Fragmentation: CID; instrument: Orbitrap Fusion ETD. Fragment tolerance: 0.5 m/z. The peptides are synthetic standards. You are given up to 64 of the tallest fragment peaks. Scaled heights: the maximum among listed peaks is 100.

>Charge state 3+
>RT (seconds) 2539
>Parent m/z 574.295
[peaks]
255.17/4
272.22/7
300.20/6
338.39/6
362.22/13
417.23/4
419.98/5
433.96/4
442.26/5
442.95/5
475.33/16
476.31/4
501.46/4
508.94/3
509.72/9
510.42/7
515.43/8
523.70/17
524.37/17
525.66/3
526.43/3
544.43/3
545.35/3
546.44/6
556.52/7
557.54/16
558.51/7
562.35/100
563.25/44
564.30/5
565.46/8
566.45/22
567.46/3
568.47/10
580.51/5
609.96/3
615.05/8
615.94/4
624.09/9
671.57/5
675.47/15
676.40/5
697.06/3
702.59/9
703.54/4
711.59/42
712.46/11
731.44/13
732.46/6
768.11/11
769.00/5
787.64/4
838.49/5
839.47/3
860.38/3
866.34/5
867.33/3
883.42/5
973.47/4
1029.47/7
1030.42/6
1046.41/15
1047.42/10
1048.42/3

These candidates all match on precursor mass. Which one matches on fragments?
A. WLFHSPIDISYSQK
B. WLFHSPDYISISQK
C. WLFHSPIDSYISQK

Pick B, WLFHSPDYISISQK.

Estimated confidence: 0.99
Peak assignments: 272.22 is a2, 300.20 is b2, 362.22 is y3, 442.26 is b7^2, 475.33 is y4, 476.31 is y4 iso1, 523.70 is b8^2, 545.35 is y5-NH3, 562.35 is y5, 563.25 is y5 iso1, 568.47 is prec-H2O^3, 615.05 is b10-H2O^2, 624.09 is b10^2, 675.47 is y6, 676.40 is y6 iso1, 702.59 is y12-H2O^2, 711.59 is y12^2, 768.11 is y13^2, 838.49 is y7, 839.47 is y7 iso1, 883.42 is b7, 1046.41 is b8, 1047.42 is b8 iso1